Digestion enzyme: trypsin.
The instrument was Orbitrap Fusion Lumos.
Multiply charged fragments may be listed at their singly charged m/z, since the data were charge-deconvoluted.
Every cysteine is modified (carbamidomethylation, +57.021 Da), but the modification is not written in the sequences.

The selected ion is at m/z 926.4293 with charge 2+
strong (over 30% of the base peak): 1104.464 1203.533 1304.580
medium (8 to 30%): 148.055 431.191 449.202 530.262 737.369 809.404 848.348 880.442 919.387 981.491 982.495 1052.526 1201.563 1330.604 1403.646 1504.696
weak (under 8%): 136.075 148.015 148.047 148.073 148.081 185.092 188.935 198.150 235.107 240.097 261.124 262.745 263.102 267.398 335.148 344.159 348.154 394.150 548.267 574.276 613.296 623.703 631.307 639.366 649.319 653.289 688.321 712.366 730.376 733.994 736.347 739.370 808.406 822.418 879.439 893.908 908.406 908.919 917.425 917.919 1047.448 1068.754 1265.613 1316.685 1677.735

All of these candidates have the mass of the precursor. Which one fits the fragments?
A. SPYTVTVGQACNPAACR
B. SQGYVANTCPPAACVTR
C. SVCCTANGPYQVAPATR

A
The b and y ions that match come to 17 for A, 1 for B and 1 for C.

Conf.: 99%
Peak annotations: [(136.075, "imm(Y)"), (185.092, "b2"), (261.124, "internal PY"), (335.148, "y2"), (348.154, "b3"), (431.191, "b4-H2O"), (449.202, "b4"), (530.262, "b5-H2O"), (548.267, "b5"), (574.276, "y5"), (631.307, "b6-H2O"), (649.319, "b6"), (688.321, "y6"), (730.376, "b7-H2O"), (848.348, "y7"), (917.425, "precursor-H2O²⁺"), (917.919, "precursor-NH3²⁺"), (919.387, "y8"), (1047.448, "y9"), (1104.464, "y10"), (1203.533, "y11"), (1304.580, "y12"), (1403.646, "y13"), (1504.696, "y14"), (1677.735, "b16")]